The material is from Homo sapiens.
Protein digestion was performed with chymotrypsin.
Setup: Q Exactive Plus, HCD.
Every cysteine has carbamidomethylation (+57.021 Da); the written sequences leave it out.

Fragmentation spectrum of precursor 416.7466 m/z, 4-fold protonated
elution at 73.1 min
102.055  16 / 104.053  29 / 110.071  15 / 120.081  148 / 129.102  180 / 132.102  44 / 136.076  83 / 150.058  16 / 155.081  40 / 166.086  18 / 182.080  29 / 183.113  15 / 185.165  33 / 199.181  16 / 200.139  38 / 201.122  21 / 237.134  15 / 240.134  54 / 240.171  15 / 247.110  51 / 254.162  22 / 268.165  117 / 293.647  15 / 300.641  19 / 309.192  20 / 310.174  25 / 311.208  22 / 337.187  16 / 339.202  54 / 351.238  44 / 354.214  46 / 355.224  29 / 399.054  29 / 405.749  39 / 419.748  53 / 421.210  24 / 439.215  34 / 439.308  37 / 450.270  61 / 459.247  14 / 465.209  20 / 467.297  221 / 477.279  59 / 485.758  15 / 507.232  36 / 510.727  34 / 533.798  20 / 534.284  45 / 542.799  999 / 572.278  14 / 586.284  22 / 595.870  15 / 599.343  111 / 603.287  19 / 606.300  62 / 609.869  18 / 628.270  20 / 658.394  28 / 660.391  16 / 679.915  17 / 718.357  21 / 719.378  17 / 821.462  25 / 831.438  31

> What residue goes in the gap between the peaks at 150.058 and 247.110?
It works out to 97.052, which fits proline (P) (residue mass 97.053).

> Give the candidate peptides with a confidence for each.
1. KAPGIIPRISVREPM (confidence 99%)

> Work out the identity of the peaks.
542.799 -> y9++, 467.297 -> b5+, 268.165 -> PGI internal, 599.343 -> y10++, 450.270 -> b5-NH3+, 339.202 -> APGI internal, 247.110 -> y2+, 354.214 -> b4+, 534.284 -> y9-NH3++, 155.081 -> PG internal, 200.139 -> b2+, 831.438 -> y7+, 104.053 -> imm M, 254.162 -> PR internal, 201.122 -> IS internal, 718.357 -> y6+, 533.798 -> y9-H2O++, 102.055 -> imm E, 150.058 -> y1+, 337.187 -> b4-NH3+, 183.113 -> b2-NH3+, 485.758 -> y8-NH3++

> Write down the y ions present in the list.
y1, y2, y6, y7, y9 and y10.